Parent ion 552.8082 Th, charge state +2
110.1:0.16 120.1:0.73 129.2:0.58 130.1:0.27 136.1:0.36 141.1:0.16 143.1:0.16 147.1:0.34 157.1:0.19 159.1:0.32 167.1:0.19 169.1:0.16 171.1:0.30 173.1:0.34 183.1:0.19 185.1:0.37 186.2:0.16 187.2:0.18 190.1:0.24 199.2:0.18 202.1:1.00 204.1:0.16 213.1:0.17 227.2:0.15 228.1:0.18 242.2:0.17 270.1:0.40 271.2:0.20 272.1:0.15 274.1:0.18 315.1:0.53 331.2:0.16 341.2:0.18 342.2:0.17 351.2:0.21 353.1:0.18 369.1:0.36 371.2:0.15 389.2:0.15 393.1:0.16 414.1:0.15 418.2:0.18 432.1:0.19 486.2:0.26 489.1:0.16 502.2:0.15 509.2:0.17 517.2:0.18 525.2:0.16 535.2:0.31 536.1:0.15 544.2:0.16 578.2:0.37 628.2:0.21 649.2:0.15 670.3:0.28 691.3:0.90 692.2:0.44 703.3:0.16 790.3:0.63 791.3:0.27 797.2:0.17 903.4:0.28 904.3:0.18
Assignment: SNLVIC(cam)SALK
Estimated confidence: 99%
Modifications: carbamidomethylation on C6 | Formula: C47H85N13O15S | Calculated mass: 1103.6009 Da | Error: +0.9 ppm | Bond coverage: 7 of 9 | Neutral mass: 1103.602 Da
Fragment annotation:
110.1:0.16(?) 120.1:0.73(?) 129.2:0.58(?) 130.1:0.27(?) 136.1:0.36(?) 141.1:0.16(?) 143.1:0.16(?) 147.1:0.34(y1) 157.1:0.19(?) 159.1:0.32(?) 167.1:0.19(?) 169.1:0.16(?) 171.1:0.30(?) 173.1:0.34(?) 183.1:0.19(?) 185.1:0.37(?) 186.2:0.16(?) 187.2:0.18(?) 190.1:0.24(?) 199.2:0.18(?) 202.1:1.00(b2) 204.1:0.16(?) 213.1:0.17(?) 227.2:0.15(?) 228.1:0.18(?) 242.2:0.17(y2-H2O) 270.1:0.40(?) 271.2:0.20(?) 272.1:0.15(?) 274.1:0.18(?) 315.1:0.53(b3) 331.2:0.16(y3) 341.2:0.18(?) 342.2:0.17(?) 351.2:0.21(?) 353.1:0.18(?) 369.1:0.36(?) 371.2:0.15(?) 389.2:0.15(?) 393.1:0.16(?) 414.1:0.15(b4) 418.2:0.18(y4) 432.1:0.19(?) 486.2:0.26(?) 489.1:0.16(?) 502.2:0.15(?) 509.2:0.17(b5-H2O or y9++) 517.2:0.18(?) 525.2:0.16(?) 535.2:0.31(?) 536.1:0.15(?) 544.2:0.16(?) 578.2:0.37(y5) 628.2:0.21(?) 649.2:0.15(?) 670.3:0.28(b6-NH3) 691.3:0.90(y6) 692.2:0.44(y6 isotope) 703.3:0.16(?) 790.3:0.63(y7) 791.3:0.27(y7 isotope) 797.2:0.17(?) 903.4:0.28(y8) 904.3:0.18(y8 isotope)

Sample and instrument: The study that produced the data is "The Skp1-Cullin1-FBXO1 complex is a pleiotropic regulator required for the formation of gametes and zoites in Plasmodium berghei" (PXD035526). Species sampled: Plasmodium berghei anka. Sample conditions: strain: ANKA; extract: anti-HA co-immunoprecipitation. Fragment masses are of low resolution, good to about 0.5 m/z.